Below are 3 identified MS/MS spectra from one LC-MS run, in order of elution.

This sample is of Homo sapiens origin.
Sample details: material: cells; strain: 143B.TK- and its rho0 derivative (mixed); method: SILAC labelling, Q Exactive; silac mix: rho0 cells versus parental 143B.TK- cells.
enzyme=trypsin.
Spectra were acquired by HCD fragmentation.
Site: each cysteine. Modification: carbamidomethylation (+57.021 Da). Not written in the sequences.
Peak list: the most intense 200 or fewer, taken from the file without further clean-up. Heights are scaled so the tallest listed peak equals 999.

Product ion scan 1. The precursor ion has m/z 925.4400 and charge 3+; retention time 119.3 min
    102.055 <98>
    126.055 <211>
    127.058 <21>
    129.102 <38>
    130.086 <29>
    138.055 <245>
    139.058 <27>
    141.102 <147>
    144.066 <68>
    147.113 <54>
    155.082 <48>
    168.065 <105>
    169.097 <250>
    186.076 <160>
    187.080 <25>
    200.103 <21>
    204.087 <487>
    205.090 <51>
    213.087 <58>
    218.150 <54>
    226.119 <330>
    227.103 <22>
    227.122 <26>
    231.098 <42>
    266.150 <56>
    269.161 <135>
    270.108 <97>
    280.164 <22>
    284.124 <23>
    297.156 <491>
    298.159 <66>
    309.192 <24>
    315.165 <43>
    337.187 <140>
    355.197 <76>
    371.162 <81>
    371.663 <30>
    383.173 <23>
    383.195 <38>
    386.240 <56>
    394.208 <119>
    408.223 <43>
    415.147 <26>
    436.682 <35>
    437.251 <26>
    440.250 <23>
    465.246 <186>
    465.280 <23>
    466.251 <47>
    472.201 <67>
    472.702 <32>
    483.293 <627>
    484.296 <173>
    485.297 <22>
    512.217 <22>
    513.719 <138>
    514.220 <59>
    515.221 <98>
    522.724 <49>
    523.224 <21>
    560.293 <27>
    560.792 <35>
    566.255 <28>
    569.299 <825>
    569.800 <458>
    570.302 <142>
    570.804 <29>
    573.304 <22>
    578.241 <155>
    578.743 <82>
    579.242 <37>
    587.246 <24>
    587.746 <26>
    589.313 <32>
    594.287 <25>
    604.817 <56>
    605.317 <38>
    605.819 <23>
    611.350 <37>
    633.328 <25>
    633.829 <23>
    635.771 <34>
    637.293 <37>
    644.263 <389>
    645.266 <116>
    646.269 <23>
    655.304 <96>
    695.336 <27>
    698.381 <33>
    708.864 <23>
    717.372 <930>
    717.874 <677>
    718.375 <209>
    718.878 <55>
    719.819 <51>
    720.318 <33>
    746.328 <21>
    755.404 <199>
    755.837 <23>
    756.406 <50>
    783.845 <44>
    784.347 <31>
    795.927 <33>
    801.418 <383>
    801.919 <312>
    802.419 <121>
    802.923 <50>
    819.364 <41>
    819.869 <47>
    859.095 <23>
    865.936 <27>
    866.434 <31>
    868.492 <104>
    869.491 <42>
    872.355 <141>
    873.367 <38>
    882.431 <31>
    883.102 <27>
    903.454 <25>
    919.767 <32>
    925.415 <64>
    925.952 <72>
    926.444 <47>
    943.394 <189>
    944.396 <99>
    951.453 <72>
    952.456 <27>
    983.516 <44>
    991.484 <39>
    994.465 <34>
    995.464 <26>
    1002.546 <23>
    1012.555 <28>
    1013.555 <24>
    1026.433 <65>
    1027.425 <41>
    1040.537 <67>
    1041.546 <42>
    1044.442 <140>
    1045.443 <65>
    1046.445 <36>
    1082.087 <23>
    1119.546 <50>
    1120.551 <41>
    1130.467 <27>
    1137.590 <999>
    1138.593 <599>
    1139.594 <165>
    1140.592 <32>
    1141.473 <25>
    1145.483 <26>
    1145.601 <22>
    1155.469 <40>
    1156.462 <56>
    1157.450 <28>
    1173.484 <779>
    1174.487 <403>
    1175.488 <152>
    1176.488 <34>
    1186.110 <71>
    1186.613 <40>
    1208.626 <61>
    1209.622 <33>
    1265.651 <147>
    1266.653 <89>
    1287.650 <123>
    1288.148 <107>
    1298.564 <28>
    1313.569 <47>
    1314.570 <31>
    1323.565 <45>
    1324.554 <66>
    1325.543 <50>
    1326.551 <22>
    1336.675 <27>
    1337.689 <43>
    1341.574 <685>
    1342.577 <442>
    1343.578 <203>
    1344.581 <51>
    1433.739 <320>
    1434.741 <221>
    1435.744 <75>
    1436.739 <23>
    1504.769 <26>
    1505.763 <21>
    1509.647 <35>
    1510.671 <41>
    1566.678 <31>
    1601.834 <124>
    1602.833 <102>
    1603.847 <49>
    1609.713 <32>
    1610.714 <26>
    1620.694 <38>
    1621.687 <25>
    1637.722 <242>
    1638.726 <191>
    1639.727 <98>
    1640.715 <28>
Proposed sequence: (+43.01)-DRAEEPMATEPAPAGAPGDLGSQPPAAK
Confidence: secure, 99%
Intensity explained: 82%
Taxon: Homo sapiens
Assigned peaks:
mz,ion
102.06,imm(E)
129.10,y1-H2O
130.09,y1-NH3
141.10,internal-PA-CO
147.11,y1
155.08,internal-PG
169.10,internal-PA
200.10,internal-AGA
213.09,internal-TE-H2O
218.15,y2
226.12,internal-QP
227.10,internal-EP
227.12,internal-QP isotope
231.10,internal-TE
266.15,internal-PAP
270.11,internal-PGD
297.16,internal-APAG
298.16,internal-APAG isotope
337.19,internal-PAPA
371.16,b6++
371.66,b6++ isotope
383.20,internal-PGDL
386.24,y4
394.21,internal-QPPA
436.68,b7++
465.25,internal-PAPAGA
466.25,internal-PAPAGA isotope
472.20,b8++
472.70,b8++ isotope
483.29,y5
484.30,y5 isotope
485.30,y5 2nd isotope
513.72,b9-H2O++
514.22,b9-H2O++ isotope
515.22,b4
522.72,b9++
523.22,b9++ isotope
560.29,y12-H2O++
560.79,y12-H2O++ isotope
569.30,y12++
569.80,y12++ isotope
570.30,y12++ 2nd isotope
570.80,y12++ 3rd isotope
578.24,b10-H2O++
578.74,b10-H2O++ isotope
579.24,b10-H2O++ 2nd isotope
587.25,b10++
587.75,b10++ isotope
604.82,y13++
605.32,y13++ isotope
605.82,y13++ 2nd isotope
611.35,y6
633.33,y14++
633.83,y14++ isotope
635.77,b11++
644.26,b5
645.27,b5 isotope
646.27,b5 2nd isotope
698.38,y7
708.86,y16-NH3++
717.37,y16++
717.87,y16++ isotope
718.38,y16++ 2nd isotope
718.88,y16++ 3rd isotope
719.82,b13++
720.32,b13++ isotope
746.33,b14-H2O++
755.40,y8
756.41,y8 isotope
783.85,b15++
784.35,b15++ isotope
801.42,y18++
801.92,y18++ isotope
802.42,y18++ 2nd isotope
802.92,y18++ 3rd isotope
819.36,b16++
819.87,b16++ isotope
865.94,y19++
866.43,y19++ isotope
868.49,y9
869.49,y9 isotope
872.36,b7
919.77,precursor-NH3+++
943.39,b8
944.40,b8 isotope
983.52,y10
1026.43,b9-H2O
1040.54,y11
1041.55,y11 isotope
1044.44,b9
1045.44,b9 isotope
1046.45,b9 2nd isotope
1137.59,y12
1138.59,y12 isotope
1139.59,y12 2nd isotope
1140.59,y12 3rd isotope
1145.48,a10
1155.47,b10-H2O
1156.46,b10-NH3
1173.48,b10
1174.49,b10 isotope
1175.49,b10 2nd isotope
1176.49,b10 3rd isotope
1208.63,y13
1209.62,y13 isotope
1265.65,y14
1266.65,y14 isotope
1323.57,b12-H2O
1324.55,b12-NH3
1336.68,y15
1337.69,y15 isotope
1341.57,b12
1342.58,b12 isotope
1343.58,b12 2nd isotope
1344.58,b12 3rd isotope
1433.74,y16
1434.74,y16 isotope
1435.74,y16 2nd isotope
1436.74,y16 3rd isotope
1504.77,y17
1505.76,y17 isotope
1566.68,b15
1601.83,y18
1602.83,y18 isotope
1603.85,y18 2nd isotope
1620.69,b16-NH3
1621.69,b16-NH3 isotope
1637.72,b16
1638.73,b16 isotope
1639.73,b16 2nd isotope

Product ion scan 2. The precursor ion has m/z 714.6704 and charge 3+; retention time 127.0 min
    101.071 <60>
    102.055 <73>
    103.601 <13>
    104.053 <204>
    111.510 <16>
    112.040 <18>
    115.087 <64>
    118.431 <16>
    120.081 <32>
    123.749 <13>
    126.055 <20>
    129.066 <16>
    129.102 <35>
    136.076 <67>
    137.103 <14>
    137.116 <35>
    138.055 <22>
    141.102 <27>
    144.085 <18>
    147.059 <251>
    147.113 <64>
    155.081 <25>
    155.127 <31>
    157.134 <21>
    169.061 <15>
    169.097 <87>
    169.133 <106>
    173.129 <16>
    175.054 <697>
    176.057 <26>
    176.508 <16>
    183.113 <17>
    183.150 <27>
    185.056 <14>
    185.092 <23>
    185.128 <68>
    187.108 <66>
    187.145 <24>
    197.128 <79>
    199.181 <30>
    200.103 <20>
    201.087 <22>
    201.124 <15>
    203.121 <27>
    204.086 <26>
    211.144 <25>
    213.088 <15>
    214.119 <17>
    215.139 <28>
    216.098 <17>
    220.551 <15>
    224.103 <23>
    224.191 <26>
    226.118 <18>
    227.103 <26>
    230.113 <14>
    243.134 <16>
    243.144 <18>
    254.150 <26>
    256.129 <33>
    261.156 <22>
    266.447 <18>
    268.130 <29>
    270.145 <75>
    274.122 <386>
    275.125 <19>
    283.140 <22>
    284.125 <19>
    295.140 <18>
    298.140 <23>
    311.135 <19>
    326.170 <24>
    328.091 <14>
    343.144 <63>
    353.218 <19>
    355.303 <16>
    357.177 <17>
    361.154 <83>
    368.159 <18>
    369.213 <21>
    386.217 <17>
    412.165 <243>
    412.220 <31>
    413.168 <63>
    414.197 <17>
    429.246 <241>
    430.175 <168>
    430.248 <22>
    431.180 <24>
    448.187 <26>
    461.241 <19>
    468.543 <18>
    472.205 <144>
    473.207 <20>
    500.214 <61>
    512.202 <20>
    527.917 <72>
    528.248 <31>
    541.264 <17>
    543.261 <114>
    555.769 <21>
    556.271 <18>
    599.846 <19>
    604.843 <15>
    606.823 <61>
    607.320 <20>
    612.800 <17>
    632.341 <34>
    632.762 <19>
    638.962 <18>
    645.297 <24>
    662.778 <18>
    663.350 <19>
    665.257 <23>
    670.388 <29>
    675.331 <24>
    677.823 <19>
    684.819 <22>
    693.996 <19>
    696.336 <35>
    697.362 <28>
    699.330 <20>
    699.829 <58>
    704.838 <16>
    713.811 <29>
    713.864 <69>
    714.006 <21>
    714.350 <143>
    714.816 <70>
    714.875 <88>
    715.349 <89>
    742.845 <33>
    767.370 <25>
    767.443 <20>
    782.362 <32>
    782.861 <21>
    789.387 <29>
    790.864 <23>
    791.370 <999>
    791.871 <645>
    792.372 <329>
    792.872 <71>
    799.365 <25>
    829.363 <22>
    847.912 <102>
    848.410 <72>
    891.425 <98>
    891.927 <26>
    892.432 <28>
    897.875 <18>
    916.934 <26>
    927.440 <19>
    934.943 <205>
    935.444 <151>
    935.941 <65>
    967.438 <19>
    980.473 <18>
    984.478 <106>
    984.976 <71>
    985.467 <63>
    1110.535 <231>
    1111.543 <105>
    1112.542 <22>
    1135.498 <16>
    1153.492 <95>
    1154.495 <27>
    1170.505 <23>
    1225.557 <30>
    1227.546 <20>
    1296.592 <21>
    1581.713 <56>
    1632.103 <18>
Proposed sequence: (+43.01)-MVSSLPSTADPSHQTMPANK
Confidence: secure, 99%
Intensity explained: 65%
Taxon: Homo sapiens
Assigned peaks:
mz,ion
101.07,imm(Q)
104.05,imm(M)
129.10,y1-H2O
141.10,internal-PA-CO
147.06,a1
147.11,y1
169.10,internal-PA
173.13,internal-SL-CO
175.05,b1
176.06,b1 isotope
183.11,internal-SL-H2O
183.15,internal-LP-CO
185.09,internal-PS
187.11,internal-VS
201.12,internal-SL
211.14,internal-LP
213.09,internal-DP
230.11,internal-QT
243.14,y2-H2O
261.16,y2
274.12,b2
275.13,b2 isotope
283.14,internal-PAN
284.13,internal-ADP
343.14,b3-H2O
357.18,internal-PSTA
361.15,b3
412.22,y4-NH3
429.25,y4
430.18,b4-H2O
430.25,y4 isotope
431.18,b4-H2O isotope
448.19,b4
472.21,internal-PSTAD
473.21,internal-PSTAD isotope
543.26,b5-H2O
555.77,y10++
556.27,y10++ isotope
699.33,y13++
742.85,y14++
782.36,y15-H2O++
782.86,y15-H2O++ isotope
789.39,y7
791.37,y15++
791.87,y15++ isotope
792.37,y15++ 2nd isotope
792.87,y15++ 3rd isotope
847.91,y16++
848.41,y16++ isotope
891.43,y17++
891.93,y17++ isotope
892.43,y17++ 2nd isotope
934.94,y18++
935.44,y18++ isotope
935.94,y18++ 2nd isotope
984.48,y19++
984.98,y19++ isotope
1110.54,y10
1111.54,y10 isotope
1112.54,y10 2nd isotope
1225.56,y11
1296.59,y12

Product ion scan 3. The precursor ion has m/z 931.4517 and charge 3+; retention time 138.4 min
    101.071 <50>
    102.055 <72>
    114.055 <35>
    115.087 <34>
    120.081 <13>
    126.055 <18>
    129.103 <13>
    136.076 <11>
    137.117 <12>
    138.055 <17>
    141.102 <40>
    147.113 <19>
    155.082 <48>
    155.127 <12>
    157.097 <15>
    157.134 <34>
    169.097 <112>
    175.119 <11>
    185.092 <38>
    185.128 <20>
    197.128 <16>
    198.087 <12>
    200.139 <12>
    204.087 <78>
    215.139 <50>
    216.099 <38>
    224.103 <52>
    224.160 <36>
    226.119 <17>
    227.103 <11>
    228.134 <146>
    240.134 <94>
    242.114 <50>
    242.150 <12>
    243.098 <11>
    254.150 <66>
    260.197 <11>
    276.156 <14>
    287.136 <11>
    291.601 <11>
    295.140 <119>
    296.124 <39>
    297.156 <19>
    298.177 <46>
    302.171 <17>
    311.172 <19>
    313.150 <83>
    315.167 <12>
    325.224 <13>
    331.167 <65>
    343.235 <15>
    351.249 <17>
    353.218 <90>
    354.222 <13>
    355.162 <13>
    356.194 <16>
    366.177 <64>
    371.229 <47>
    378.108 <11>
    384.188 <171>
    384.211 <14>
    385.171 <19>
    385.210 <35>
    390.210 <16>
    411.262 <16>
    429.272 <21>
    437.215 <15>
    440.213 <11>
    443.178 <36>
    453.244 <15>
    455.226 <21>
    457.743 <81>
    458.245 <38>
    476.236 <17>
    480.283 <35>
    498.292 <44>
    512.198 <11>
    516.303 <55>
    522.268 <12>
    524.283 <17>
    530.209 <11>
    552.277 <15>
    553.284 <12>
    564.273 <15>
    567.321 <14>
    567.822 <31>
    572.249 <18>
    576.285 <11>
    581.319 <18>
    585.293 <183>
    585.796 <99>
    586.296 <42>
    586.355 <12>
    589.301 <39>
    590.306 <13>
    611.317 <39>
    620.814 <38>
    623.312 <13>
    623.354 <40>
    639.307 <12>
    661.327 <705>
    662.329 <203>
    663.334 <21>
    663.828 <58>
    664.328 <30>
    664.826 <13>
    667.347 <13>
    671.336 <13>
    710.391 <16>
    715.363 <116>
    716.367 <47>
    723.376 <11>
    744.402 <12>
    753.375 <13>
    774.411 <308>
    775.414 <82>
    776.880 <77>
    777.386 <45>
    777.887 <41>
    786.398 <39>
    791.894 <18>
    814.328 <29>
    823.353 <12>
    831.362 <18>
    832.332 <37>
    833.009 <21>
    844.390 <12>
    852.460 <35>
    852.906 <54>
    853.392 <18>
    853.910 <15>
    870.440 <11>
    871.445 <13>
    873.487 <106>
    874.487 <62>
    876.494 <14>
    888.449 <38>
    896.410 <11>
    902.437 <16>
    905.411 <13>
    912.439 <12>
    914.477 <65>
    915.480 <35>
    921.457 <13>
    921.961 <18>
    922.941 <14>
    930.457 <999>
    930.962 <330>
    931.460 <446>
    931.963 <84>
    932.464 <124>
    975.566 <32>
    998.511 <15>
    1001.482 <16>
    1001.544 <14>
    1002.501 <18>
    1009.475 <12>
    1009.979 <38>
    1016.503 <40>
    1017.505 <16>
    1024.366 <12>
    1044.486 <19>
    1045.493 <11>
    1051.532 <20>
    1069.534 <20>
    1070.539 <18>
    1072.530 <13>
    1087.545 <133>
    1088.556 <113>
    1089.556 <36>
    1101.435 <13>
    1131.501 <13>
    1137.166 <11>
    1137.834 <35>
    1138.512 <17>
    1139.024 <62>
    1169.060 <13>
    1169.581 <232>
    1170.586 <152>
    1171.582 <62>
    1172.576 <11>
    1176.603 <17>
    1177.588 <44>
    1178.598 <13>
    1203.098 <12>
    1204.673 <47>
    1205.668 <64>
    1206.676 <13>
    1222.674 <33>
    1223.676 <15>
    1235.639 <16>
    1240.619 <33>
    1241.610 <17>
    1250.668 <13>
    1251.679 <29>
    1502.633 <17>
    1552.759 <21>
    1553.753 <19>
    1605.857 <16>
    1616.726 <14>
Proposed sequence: ITTLSPMGSGAAPSEESSSQVLPSSSQR as its M+1 isotope
Confidence: probable, 85%
Intensity explained: 29%
Taxon: Homo sapiens
Assigned peaks:
mz,ion
101.07,imm(Q)
102.06,imm(E)
175.12,y1
197.13,b2-H2O
198.09,internal-SGA-H2O
215.14,b2
216.10,internal-SGA
240.13,internal-AAP
287.14,internal-SGAA
297.16,internal-GAAP
298.18,b3-H2O
302.17,internal-TLS
315.17,internal-SQV
331.17,y6++
385.17,internal-APSE
385.21,internal-LPSS
390.21,y3
411.26,b4-H2O
429.27,b4
443.18,internal-PSEE
498.29,b5-H2O
516.30,b5
530.21,internal-PSEES
564.27,y5
623.31,y12-NH3++
661.33,y6
662.33,y6 isotope
663.33,y6 2nd isotope
744.40,b7
774.41,y7
775.41,y7 isotope
844.39,y16-NH3++
852.91,y16++
870.44,b9-H2O
871.45,b9-H2O isotope
873.49,y8
874.49,y8 isotope
888.45,b9
1001.54,y9
1016.50,b11
1017.51,b11 isotope
1069.53,b12-H2O
1070.54,b12-H2O isotope
1087.55,b12
1088.56,b12 isotope
1089.56,b12 2nd isotope